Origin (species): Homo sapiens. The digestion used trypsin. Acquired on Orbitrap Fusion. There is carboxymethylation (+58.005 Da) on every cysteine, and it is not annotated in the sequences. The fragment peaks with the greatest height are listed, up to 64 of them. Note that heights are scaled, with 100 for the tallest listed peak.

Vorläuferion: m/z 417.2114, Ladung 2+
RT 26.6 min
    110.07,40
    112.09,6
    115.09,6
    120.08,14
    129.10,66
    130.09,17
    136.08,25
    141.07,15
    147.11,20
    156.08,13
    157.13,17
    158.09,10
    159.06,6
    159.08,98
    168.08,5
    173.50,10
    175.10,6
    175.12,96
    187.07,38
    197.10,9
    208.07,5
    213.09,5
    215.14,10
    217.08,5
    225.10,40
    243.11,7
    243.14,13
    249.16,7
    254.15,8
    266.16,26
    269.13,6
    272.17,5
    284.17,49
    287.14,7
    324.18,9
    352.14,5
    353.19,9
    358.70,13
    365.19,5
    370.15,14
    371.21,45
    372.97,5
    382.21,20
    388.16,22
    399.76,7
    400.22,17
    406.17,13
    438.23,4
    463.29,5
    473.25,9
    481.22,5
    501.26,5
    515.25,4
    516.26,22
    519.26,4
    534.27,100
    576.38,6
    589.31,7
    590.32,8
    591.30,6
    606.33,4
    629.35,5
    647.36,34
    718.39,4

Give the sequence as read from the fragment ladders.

Charge 2+ and m/z 417.2114 put the neutral mass of the precursor at 832.408 Da.

y series | from C-terminus | start H2O + H+ (19.018):
y1 147.11: +128.09 = K
y2 284.17: +137.06 = H
y3 371.21: +87.04 = S
y4 534.27: +163.06 = Y
y5 647.36: +113.09 = L/I
y6 718.39: +71.03 = A
Going from the last y ion to the whole peptide (MH+): 115.03 = D

Peptide matched to the spectrum: DAIYSHK, computed mass 832.408 Da. The masses do not tell L from I, so that choice is not read from the ladders.

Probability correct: 0.99
Peak labels:
y1: 147.11
y2: 284.17
y3: 371.21
y4: 534.27
y5: 647.36
y5²⁺: 324.18
y6: 718.39
b2: 187.07
y1-H2O: 129.10
y1-NH3: 130.09
y2-H2O: 266.16
y3-H2O: 353.19
y4-H2O: 516.26
y5-H2O: 629.35
a2: 159.08
internal SH-CO: 197.10
internal SH: 225.10
internal YSH-H2O: 370.15
internal YSH: 388.16
Imm-H: 110.07
Imm-Y: 136.08